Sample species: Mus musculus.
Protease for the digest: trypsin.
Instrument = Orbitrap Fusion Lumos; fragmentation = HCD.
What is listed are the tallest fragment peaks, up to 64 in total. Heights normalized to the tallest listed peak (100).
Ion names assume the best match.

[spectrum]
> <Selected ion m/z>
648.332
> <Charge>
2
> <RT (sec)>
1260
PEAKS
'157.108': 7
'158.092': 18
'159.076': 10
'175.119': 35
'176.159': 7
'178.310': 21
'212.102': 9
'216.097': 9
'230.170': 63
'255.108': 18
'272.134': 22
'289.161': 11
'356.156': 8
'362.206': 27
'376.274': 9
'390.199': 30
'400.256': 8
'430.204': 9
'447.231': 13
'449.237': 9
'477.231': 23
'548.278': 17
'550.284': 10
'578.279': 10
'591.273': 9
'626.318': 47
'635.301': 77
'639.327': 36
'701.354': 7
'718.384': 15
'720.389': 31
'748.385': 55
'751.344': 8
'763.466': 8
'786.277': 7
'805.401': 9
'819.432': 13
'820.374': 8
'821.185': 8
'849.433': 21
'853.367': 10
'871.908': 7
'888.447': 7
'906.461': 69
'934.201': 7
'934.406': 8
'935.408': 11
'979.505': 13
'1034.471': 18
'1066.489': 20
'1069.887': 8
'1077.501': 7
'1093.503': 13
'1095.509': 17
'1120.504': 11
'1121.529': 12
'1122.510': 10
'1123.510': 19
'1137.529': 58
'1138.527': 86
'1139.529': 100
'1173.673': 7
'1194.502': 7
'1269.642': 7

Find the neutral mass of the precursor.
Using (m/z − 1.00728) × 2, the mass is 1294.649 Da.

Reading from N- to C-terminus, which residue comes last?
R, arginine.

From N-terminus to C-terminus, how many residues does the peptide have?
Its length is 10 residues.

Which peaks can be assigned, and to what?
y1-H2O at 157.108, y1-NH3 at 158.092, int TG at 159.076, y1 at 175.119, int TN at 216.097, whole tag at 230.170, y2-NH3 at 272.134, y2 at 289.161, a1 at 362.206, b1 at 390.199, y4-NH3 at 430.204, y4 at 447.231, a2 at 449.237, b2 at 477.231, y5 at 548.278, a3 at 550.284, b3 at 578.279, b4 at 635.301, precursor-H2O++ at 639.327, y7-NH3 at 701.354, y7 at 718.384, a5 at 720.389, b5 at 748.385, y8 at 819.432, b6 at 849.433, b7-H2O at 888.447, b7 at 906.461

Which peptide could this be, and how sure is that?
{"(tmt)-C(cam)STGITGTNR": "confident, 99%"}

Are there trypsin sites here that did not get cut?
None present.